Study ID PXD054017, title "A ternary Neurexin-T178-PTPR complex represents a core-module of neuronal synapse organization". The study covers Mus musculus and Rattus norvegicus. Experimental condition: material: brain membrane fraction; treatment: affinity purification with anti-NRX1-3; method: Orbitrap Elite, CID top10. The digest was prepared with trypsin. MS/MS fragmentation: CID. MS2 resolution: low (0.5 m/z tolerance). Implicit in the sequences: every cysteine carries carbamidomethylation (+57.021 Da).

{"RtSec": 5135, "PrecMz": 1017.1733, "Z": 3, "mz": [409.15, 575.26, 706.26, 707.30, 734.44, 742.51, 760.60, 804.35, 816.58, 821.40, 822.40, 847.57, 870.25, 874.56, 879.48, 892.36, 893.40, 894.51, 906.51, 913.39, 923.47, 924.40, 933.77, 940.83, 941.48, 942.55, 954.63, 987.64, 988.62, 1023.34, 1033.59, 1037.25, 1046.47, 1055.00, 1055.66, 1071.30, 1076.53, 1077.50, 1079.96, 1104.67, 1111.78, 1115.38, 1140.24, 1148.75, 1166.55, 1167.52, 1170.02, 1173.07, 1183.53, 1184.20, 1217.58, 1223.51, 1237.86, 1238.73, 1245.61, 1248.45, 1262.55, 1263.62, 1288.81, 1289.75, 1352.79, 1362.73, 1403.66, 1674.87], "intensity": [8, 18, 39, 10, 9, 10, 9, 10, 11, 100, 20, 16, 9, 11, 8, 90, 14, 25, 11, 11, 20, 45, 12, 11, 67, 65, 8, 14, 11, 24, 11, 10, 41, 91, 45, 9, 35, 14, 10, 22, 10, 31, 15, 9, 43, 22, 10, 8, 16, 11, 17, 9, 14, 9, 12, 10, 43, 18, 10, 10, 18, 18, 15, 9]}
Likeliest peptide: NFFFQSGLPQPVLAQIWALADMNNDGR
Chance of being right: 0.99
Calculated monoisotopic mass: 3048.4916 Da; Mass error: +2.1 ppm; Explained intensity: 60%; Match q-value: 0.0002; From protein: Intersectin-1 (Itsn1, Q9Z0R4); Stretches of unproven order: N1-F3, F4-Q5, P9-Q10, P11-V12, L13-Q15, N23-R27
Ions assigned: b3+ 409.15, y5+ 575.26, y6+ 706.26, y6+ iso1 707.30, y7+ 821.40, y7+ iso1 822.40, y8+ 892.36, y8+ iso1 893.40, b8-H2O+ 923.47, b8-NH3+ 924.40, b8+ 941.48, b17++ 987.64, b18++ 1023.34, y19++ 1055.00, y10+ 1076.53, y10+ iso1 1077.50, y20++ 1111.78, b20++ 1115.38, y21++ 1140.24, b10+ 1166.55, b10+ iso1 1167.52, b21++ 1173.07, y22++ 1183.53, b11-H2O+ or y11-NH3+ 1245.61, y11+ 1262.55, b12+ 1362.73, b15+ 1674.87